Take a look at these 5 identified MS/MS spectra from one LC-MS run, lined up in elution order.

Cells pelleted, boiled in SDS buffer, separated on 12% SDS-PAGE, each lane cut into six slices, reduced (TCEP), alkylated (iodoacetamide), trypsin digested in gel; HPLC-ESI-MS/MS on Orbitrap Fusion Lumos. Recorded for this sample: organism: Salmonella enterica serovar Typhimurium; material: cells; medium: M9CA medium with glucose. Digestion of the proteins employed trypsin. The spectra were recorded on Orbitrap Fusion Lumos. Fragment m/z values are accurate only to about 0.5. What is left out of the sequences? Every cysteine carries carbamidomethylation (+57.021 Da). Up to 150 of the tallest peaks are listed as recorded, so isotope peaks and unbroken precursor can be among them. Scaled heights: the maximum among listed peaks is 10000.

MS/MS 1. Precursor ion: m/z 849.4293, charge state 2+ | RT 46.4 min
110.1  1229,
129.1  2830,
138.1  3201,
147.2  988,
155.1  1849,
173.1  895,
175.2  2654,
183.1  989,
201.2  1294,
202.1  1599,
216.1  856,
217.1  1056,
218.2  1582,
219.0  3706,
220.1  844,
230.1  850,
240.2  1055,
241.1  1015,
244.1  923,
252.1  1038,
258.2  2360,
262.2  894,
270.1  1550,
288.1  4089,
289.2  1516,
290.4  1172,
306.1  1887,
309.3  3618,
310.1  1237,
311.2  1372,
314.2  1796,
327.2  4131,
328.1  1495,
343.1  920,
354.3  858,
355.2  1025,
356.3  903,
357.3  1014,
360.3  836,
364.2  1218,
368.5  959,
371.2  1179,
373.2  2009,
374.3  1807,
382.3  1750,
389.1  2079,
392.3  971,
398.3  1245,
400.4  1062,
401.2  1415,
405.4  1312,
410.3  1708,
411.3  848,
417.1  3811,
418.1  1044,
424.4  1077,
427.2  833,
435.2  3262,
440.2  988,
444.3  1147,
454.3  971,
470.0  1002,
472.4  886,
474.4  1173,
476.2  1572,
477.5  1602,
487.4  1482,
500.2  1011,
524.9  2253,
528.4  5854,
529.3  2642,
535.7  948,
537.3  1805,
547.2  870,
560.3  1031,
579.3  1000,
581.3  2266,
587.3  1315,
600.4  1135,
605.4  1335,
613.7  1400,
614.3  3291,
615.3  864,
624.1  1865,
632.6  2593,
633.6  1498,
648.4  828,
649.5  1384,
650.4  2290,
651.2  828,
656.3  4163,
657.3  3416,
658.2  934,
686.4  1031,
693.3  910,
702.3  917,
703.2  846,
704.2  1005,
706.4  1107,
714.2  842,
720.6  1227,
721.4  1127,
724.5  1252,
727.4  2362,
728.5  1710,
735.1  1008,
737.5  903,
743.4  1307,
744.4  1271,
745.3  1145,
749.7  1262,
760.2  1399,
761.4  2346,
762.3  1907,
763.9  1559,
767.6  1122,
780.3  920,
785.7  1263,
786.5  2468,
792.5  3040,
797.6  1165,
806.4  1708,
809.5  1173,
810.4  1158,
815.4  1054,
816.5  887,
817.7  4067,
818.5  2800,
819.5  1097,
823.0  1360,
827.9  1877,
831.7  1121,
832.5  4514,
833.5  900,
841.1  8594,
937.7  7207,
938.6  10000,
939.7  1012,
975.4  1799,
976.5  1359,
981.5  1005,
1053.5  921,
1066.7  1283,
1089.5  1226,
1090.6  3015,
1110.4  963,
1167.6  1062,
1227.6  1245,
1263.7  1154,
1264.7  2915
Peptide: AM[Oxidation]SEPTQPLAGAPAAAAK (prob. 0.99)
Monoisotopic mass: 1696.8454 Da
Error: -0.8 ppm
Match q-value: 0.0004
Observed mass: 1696.844 Da
Ions assigned: 937.7 [y(11)]; 528.4 [y(6)]; 656.3 [y(8)]; 288.1 [b(3)-H2O]; 417.1 [b(4)-H2O]; 219.0 [b(2)]; 435.2 [b(4)]; 129.1 [y(1)-H2O]; 529.3 [y(6) 13C]; 727.4 [y(9)]; 761.4 [b(7)]; 581.3 [y(7)-H2O]; 306.1 [b(3)]; 218.2 [y(2)]; 289.2 [y(3)]; 743.4 [b(7)-H2O]; 201.2 [y(2)-NH3 or b(2)-H2O]; 1263.7 [y(14)]; 418.1 [b(4)-H2O 13C]; 147.2 [y(1)]; 360.3 [y(4)]

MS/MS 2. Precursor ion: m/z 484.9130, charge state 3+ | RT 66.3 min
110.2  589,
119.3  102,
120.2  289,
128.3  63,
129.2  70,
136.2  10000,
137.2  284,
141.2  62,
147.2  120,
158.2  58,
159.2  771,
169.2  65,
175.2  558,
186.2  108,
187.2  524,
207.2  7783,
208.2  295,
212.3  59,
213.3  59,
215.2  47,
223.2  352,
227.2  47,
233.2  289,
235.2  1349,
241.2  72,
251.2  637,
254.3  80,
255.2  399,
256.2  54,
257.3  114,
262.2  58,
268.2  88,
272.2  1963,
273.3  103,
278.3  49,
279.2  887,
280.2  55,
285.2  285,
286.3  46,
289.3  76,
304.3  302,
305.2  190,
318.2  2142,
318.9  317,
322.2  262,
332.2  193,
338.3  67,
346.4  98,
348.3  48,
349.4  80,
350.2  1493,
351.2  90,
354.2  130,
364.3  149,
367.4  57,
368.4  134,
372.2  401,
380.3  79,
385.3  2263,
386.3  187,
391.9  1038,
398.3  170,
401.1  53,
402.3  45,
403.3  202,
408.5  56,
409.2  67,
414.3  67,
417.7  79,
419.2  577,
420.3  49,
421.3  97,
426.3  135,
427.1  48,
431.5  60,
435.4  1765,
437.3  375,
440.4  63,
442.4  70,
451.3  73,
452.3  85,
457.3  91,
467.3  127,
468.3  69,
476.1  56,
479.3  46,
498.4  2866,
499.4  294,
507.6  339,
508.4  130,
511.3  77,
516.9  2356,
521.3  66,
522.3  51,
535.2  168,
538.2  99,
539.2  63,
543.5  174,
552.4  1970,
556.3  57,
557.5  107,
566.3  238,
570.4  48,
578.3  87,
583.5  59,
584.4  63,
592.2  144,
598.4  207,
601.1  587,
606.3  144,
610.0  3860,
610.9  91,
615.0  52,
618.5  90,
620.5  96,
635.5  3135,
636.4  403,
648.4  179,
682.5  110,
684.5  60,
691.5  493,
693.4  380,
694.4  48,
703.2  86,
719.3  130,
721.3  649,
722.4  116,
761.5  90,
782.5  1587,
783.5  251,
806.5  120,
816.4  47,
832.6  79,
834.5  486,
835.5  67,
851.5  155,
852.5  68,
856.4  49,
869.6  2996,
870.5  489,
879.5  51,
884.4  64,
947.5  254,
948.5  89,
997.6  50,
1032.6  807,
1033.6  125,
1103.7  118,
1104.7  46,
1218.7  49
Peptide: AYDAYSFHILPR (prob. 0.99)
Monoisotopic mass: 1451.7197 Da
Error: -1.8 ppm
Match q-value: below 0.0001
Observed mass: 1451.717 Da
Ions assigned: 136.2 [Y immonium]; 207.2 [a(2)]; 610.0 [y(10) 2+]; 635.5 [y(5)]; 869.6 [y(7)]; 498.4 [y(4)]; 516.9 [y(8) 2+]; 385.3 [y(3)]; 318.2 [y(5) 2+]; 552.4 [y(9) 2+]; 272.2 [y(2)]; 435.4 [y(7) 2+]; 782.5 [y(6)]; 350.2 [b(3)]; 235.2 [b(2)]; 391.9 [y(6) 2+]; 1032.6 [y(8)]; 110.2 [H immonium]; 601.1 [y(10)-H2O 2+]; 175.2 [y(1)]; 691.5 [y(11) 2+]; 870.5 [y(7) 13C]; 636.4 [y(5) 13C]; 255.2 [y(2)-NH3]; 499.4 [y(4) 13C]; 120.2 [F immonium]; 322.2 [a(3)]; 783.5 [y(6) 13C]; 566.3 [b(5)-H2O]; 403.3 [b(4)-H2O]; 386.3 [y(3) 13C]; 1033.6 [y(8) 13C]; 351.2 [b(3) 13C]

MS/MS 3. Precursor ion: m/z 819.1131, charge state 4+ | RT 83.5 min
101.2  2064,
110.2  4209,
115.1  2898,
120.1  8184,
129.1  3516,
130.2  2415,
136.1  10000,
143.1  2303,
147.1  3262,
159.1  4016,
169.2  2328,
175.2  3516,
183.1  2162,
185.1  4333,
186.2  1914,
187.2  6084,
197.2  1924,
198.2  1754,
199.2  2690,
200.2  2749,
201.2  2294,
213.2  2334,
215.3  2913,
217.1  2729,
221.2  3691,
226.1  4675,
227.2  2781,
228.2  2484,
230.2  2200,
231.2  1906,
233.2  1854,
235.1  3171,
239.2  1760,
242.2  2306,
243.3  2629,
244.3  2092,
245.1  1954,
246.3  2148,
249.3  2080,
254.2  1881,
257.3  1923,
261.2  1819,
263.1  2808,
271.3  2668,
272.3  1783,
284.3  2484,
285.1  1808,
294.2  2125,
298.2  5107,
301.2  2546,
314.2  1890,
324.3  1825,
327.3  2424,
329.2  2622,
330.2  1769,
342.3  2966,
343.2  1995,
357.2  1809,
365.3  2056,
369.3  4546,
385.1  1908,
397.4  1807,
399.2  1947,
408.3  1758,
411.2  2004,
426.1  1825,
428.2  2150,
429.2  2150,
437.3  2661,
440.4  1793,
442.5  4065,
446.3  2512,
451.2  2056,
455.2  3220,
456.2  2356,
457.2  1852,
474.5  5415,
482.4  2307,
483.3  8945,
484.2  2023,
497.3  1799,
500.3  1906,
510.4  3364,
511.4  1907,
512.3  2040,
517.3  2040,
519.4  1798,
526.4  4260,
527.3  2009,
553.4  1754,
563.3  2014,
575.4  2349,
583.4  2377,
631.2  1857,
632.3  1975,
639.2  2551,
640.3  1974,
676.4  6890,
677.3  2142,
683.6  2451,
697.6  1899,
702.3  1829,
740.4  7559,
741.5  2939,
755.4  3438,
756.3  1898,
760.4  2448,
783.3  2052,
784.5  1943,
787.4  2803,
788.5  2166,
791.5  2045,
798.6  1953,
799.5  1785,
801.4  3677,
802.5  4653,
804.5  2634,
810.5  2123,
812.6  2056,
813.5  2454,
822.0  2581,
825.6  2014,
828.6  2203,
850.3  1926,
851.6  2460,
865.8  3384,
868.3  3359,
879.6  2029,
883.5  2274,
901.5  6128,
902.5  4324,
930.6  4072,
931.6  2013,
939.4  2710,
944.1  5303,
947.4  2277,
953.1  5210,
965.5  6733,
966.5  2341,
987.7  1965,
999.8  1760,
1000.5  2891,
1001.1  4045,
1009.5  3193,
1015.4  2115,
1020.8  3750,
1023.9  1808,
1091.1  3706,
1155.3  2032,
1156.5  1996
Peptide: FDFPERDDANWLCHTLYQPQTESM[Oxidation]TR (prob. 0.99)
Monoisotopic mass: 3272.4291 Da
Error: -1.8 ppm
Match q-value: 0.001
Observed mass: 3272.423 Da
Ions assigned: 136.1 [Y immonium]; 120.1 [F immonium]; 740.4 [y(6)]; 965.5 [y(8)]; 953.1 [b(15) 2+]; 110.2 [H immonium]; 159.1 [W immonium]; 1091.1 [y(17) 2+ or b(17) 2+]; 175.2 [y(1)]; 510.4 [y(4)]; 868.3 [y(7)]; 1009.5 [b(16) 2+]; 235.1 [a(2)]; 741.5 [y(6) 13C]; 263.1 [b(2)]; 804.5 [y(13) 2+]; 639.2 [y(5)]; 966.5 [y(8) 13C]

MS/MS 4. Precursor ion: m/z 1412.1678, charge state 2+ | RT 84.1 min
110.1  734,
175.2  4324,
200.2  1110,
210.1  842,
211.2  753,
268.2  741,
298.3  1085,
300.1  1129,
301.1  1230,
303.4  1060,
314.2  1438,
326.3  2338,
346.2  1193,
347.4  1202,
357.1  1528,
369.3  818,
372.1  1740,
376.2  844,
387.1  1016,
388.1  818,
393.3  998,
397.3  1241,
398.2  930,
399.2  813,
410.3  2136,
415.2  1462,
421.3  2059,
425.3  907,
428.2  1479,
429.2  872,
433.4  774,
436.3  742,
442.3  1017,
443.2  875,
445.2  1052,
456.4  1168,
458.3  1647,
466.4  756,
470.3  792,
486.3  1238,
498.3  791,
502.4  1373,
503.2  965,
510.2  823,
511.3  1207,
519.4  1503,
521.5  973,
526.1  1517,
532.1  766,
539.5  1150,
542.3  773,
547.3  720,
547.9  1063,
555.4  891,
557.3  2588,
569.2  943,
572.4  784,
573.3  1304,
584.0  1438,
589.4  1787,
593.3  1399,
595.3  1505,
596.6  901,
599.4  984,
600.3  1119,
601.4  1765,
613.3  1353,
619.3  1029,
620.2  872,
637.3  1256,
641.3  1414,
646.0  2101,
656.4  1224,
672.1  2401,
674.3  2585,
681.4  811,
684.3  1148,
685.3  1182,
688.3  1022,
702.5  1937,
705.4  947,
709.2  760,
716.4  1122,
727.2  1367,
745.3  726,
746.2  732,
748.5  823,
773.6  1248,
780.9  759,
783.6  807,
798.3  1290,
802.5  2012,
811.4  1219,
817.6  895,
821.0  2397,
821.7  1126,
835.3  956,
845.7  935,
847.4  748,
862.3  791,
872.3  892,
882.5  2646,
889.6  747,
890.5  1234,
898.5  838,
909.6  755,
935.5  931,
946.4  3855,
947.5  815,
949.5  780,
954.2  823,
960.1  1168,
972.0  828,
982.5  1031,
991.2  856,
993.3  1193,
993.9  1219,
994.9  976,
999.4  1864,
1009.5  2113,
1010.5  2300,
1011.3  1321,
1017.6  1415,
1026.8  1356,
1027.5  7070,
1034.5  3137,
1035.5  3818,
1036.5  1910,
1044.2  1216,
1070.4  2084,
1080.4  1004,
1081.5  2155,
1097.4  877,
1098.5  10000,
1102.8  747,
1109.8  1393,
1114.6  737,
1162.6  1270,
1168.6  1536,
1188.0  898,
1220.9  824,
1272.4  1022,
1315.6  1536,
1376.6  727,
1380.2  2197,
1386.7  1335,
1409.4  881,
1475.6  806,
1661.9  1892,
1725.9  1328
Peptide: SEPIDANYHAPEIAFSAPYLSEM[Oxidation]VR (prob. 0.99)
Monoisotopic mass: 2822.3221 Da
Error: -0.4 ppm
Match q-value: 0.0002
Observed mass: 2822.321 Da
Ions assigned: 1098.5 [b(10)]; 1027.5 [b(9)]; 175.2 [y(1)]; 1010.5 [y(8) or b(9)-NH3]; 1081.5 [y(9) or b(10)-NH3]; 1009.5 [b(9)-H2O]; 1070.4 [a(10)]; 421.3 [y(3)]; 999.4 [a(9)]; 1168.6 [y(10)]; 1315.6 [y(11)]; 595.3 [b(6)-H2O]; 314.2 [b(3)]; 727.2 [b(7)]; 613.3 [b(6)]; 1386.7 [y(12)]; 1725.9 [y(15)]; 637.3 [y(5)]; 890.5 [b(8)]; 619.3 [y(5)-H2O]; 1080.4 [b(10)-H2O]; 872.3 [b(8)-H2O]; 862.3 [a(8)]; 542.3 [b(5)]; 532.1 [y(4)-H2O]; 709.2 [b(7)-H2O]; 110.1 [H immonium]

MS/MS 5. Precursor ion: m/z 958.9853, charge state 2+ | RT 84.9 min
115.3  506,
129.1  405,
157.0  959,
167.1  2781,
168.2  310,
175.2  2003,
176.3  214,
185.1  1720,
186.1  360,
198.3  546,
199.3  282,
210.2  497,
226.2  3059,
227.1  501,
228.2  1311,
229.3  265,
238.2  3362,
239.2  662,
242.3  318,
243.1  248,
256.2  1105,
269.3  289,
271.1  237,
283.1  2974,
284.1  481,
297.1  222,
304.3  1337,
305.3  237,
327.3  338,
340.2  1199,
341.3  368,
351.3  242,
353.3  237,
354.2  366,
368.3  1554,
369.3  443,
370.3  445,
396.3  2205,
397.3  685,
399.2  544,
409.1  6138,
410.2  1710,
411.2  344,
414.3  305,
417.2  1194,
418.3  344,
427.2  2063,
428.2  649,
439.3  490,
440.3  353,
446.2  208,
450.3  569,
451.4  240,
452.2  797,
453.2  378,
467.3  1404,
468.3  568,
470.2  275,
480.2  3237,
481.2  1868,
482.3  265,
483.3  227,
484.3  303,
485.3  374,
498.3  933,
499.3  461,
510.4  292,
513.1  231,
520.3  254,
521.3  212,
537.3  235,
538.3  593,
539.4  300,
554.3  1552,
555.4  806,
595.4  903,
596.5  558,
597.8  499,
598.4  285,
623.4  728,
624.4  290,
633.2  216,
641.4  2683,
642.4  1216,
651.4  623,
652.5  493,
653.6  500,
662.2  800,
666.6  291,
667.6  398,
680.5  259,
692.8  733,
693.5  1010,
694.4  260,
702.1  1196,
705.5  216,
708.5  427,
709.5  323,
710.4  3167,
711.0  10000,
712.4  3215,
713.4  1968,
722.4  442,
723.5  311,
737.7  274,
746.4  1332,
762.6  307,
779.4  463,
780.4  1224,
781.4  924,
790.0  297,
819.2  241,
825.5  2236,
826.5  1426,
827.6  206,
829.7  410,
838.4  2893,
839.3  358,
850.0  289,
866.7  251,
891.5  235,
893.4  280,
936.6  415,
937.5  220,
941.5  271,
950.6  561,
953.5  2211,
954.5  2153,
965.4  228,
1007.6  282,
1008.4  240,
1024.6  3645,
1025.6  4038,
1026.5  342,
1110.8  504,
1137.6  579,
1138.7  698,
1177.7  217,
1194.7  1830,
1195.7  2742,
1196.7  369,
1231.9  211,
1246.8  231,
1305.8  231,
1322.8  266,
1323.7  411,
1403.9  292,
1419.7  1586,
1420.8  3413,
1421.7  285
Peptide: [Gln->pyro-Glu]-QMPSAPQGLAQLASHIER (prob. 0.99)
Monoisotopic mass: 1915.9574 Da
Error: -0.7 ppm
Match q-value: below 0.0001
Observed mass: 1915.956 Da
Ions assigned: 409.1 [b(4)-H2O]; 1024.6 [y(9)]; 480.2 [b(5)-H2O]; 712.4 [y(6)]; 710.4 [y(13) 2+]; 226.2 [b(2)-NH3]; 641.4 [y(5)]; 825.5 [y(7)]; 953.5 [y(8)]; 427.2 [b(4)]; 175.2 [y(1)]; 1194.7 [y(11)]; 1419.7 [y(13)]; 554.3 [y(4)]; 826.5 [y(7) 13C]; 304.3 [y(2)]; 780.4 [b(8)]; 642.4 [y(5) 13C]; 340.2 [b(3)]; 417.2 [y(3)]; 157.0 [y(1)-H2O]; 498.3 [b(5)]; 595.4 [b(6)]; 623.4 [y(5)-H2O]; 428.2 [b(4) 13C]; 1137.6 [y(10)]; 418.3 [y(3) 13C]; 1007.6 [y(9)-NH3]; 893.4 [b(9)]; 470.2 [a(5)]; 1322.8 [y(12)]; 243.1 [b(2)]